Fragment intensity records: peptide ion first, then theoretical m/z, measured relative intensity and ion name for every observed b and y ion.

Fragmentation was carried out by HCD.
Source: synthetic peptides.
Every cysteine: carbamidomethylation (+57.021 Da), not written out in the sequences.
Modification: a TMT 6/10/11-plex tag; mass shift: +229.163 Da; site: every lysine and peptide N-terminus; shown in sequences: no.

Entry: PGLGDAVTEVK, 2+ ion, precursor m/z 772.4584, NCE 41
376.28 <1000> (y1) | 384.24 <360> (b2) | 475.34 <370> (y2) | 497.33 <280> (b3) |
554.35 <100> (b4) | 604.39 <150> (y3) | 669.38 <950> (b5) | 705.43 <290> (y4) |
740.41 <350> (b6) | 804.50 <80> (y5) | 839.48 <260> (b7) | 875.54 <220> (y6) |
940.53 <110> (b8) | 1047.59 <140> (y8) | 1069.57 <180> (b9) | 1168.64 <110> (b10)

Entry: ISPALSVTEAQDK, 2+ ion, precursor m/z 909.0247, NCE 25
343.25 <760> (b1) | 376.28 <1000> (y1) | 430.29 <840> (b2) | 491.30 <150> (y2) |
527.34 <10> (b3) | 598.38 <170> (b4) | 619.36 <130> (y3) | 690.40 <290> (y4) |
694.39 <100> (y11(2+)) | 711.46 <290> (b5) | 737.90 <110> (y12(2+)) | 798.49 <160> (b6) |
819.44 <120> (y5) | 897.56 <160> (b7) | 920.49 <290> (y6) | 998.61 <70> (b8) |
1019.56 <130> (y7) | 1106.59 <300> (y8) | 1127.65 <160> (b9) | 1198.69 <80> (b10) |
1219.67 <100> (y9) | 1290.71 <40> (y10) | 1326.75 <60> (b11) | 1387.76 <480> (y11) |
1441.77 <450> (b12) | 1474.80 <440> (y12)

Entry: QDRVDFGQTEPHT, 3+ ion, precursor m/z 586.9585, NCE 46
120.07 <10> (y1) | 120.08 <240> (imm F) | 129.07 <20> (y2(2+)) | 242.11 <20> (y4(2+)) |
257.12 <260> (y2) | 315.18 <180> (b3(2+)) | 354.18 <130> (y3) | 358.23 <110> (b1) |
364.72 <30> (b4(2+)) | 422.23 <1000> (b5(2+)) | 473.26 <220> (b2) | 495.76 <160> (b6(2+)) |
524.27 <420> (b7(2+)) | 588.30 <500> (b8(2+)) | 629.36 <30> (b3) | 638.83 <100> (b9(2+)) |
703.35 <60> (b10(2+)) | 728.43 <10> (b4) | 843.45 <50> (b5) | 1047.54 <50> (b7) |
1175.60 <30> (b8)

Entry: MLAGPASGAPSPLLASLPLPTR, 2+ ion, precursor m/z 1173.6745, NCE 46
175.12 <140> (y1) | 276.17 <10> (y2) | 361.21 <1000> (b1) | 373.22 <110> (y3) |
474.29 <490> (b2) | 486.30 <10> (y4) | 545.33 <240> (b3) | 583.36 <120> (y5) |
602.35 <190> (b4) | 696.44 <30> (y6) | 699.41 <10> (b5) | 770.44 <40> (b6) |
783.47 <20> (y7) | 854.51 <20> (y8) | 857.48 <30> (b7) | 914.50 <50> (b8) |
967.59 <20> (y9) | 985.53 <70> (b9) | 1169.62 <10> (b11) | 1177.73 <20> (y11) |
1361.82 <30> (y13)

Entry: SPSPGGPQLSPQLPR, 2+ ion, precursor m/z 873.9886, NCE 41
175.12 <260> (y1) | 272.17 <530> (y2) | 317.20 <1000> (b1) | 385.26 <150> (y3) |
414.26 <40> (b2) | 501.29 <520> (b3) | 513.31 <30> (y4) | 518.30 <20> (y9(2+)) |
610.37 <500> (y5) | 623.85 <30> (y12(2+)) | 655.36 <190> (b5) | 697.40 <350> (y6) |
712.38 <460> (b6) | 809.44 <10> (b7) | 810.48 <180> (y7) | 937.49 <210> (b8) |
1035.59 <140> (y9) | 1050.58 <70> (b9) | 1092.62 <100> (y10) | 1137.61 <70> (b10) |
1149.64 <140> (y11) | 1246.69 <260> (y12) | 1333.72 <80> (y13) | 1430.78 <250> (y14) |
1572.86 <30> (b14)

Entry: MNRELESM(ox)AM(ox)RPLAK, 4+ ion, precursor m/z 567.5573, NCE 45
316.18 <190> (b3(2+)) | 329.23 <140> (y4(2+)) | 361.21 <220> (b1) | 376.28 <650> (y1) |
380.70 <230> (b4(2+)) | 407.28 <150> (y5(2+)) | 437.24 <180> (b5(2+)) | 447.31 <820> (y2) |
475.25 <140> (b2) | 501.77 <300> (b6(2+)) | 516.32 <30> (y7(2+)) | 545.28 <320> (b7(2+)) |
546.29 <30> (y12(3+)) | 560.40 <310> (y3) | 598.33 <50> (y13(3+)) | 618.80 <100> (b8(2+)) |
631.35 <50> (b3) | 633.35 <30> (y9(2+)) | 654.32 <60> (b9(2+)) | 657.45 <1000> (y4) |
760.40 <60> (b4) | 873.48 <30> (b5) | 1002.52 <40> (b6) | 1089.56 <60> (b7)

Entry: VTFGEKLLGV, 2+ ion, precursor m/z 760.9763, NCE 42
175.11 <20> (y2) | 288.19 <10> (y3) | 329.24 <1000> (b1) | 430.29 <530> (b2) |
546.34 <20> (y8(2+)) | 560.84 <630> (b6(2+)) | 577.35 <190> (b3) | 617.38 <350> (b7(2+)) |
634.38 <160> (b4) | 673.93 <130> (b8(2+)) | 702.44 <70> (b9(2+)) | 758.53 <150> (y5) |
763.42 <360> (b5) | 887.58 <30> (y6) | 944.60 <110> (y7) | 1091.67 <70> (y8) |
1120.68 <10> (b6) | 1192.71 <200> (y9)

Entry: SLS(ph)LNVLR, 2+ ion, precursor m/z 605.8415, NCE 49
175.12 <1000> (y1) | 288.20 <130> (y2) | 317.20 <390> (b1) | 387.27 <70> (y3) |
430.29 <220> (b2) | 501.31 <60> (y4) | 614.40 <80> (y5) | 824.41 <10> (b5)

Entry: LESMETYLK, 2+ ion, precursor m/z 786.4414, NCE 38
343.25 <630> (b1) | 376.28 <1000> (y1) | 472.30 <580> (b2) | 489.36 <410> (y2) |
559.33 <340> (b3) | 652.42 <240> (y3) | 690.37 <200> (b4) | 753.47 <250> (y4) |
819.41 <350> (b5) | 882.51 <110> (y5) | 920.46 <270> (b6) | 1013.55 <70> (y6) |
1083.52 <170> (b7) | 1100.59 <130> (y7) | 1196.61 <90> (b8) | 1229.63 <90> (y8)

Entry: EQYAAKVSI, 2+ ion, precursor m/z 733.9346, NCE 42
359.21 <1000> (b1) | 487.27 <990> (b2) | 575.34 <700> (b6(2+)) | 624.87 <190> (b7(2+)) |
650.33 <720> (b3) | 668.39 <120> (b8(2+)) | 675.46 <270> (y4) | 721.37 <890> (b4) |
746.50 <260> (y5) | 792.41 <660> (b5) | 817.53 <210> (y6) | 980.60 <130> (y7) |
1108.66 <100> (y8)

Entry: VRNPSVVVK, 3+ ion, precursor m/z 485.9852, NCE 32
300.19 <750> (b3(2+)) | 376.28 <1000> (y1) | 392.24 <500> (b5(2+)) | 441.77 <500> (b6(2+)) |
475.34 <1000> (y2) | 491.31 <500> (b7(2+)) | 540.84 <250> (b8(2+)) | 574.41 <750> (y3) |
673.48 <250> (y4) | 857.57 <250> (y6)

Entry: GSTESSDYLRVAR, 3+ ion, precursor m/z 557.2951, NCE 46
175.12 <1000> (y1) | 246.16 <230> (y2) | 251.17 <50> (y4(2+)) | 287.19 <190> (b1) |
307.71 <50> (y5(2+)) | 345.22 <400> (y3) | 374.22 <350> (b2) | 389.24 <780> (y6(2+)) |
446.75 <20> (y7(2+)) | 475.27 <610> (b3) | 490.27 <30> (y8(2+)) | 501.33 <30> (y4) |
533.79 <80> (y9(2+)) | 604.31 <540> (b4) | 648.83 <30> (y11(2+)) | 691.35 <200> (b5) |
692.35 <80> (y12(2+)) | 748.38 <30> (b12(2+)) | 777.47 <50> (y6) | 893.40 <530> (b7) |
1056.47 <60> (b8) | 1066.56 <20> (y9)

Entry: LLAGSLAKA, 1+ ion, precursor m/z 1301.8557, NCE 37
343.25 <910> (b1) | 447.31 <560> (y2) | 456.34 <780> (b2) | 518.35 <610> (y3) |
527.38 <500> (b3) | 584.40 <430> (b4) | 631.43 <260> (y4) | 671.43 <1000> (b5) |
718.47 <160> (y5) | 775.49 <380> (y6) | 784.51 <600> (b6) | 846.52 <350> (y7) |
855.55 <510> (b7) | 959.61 <290> (y8) | 1212.81 <400> (b8)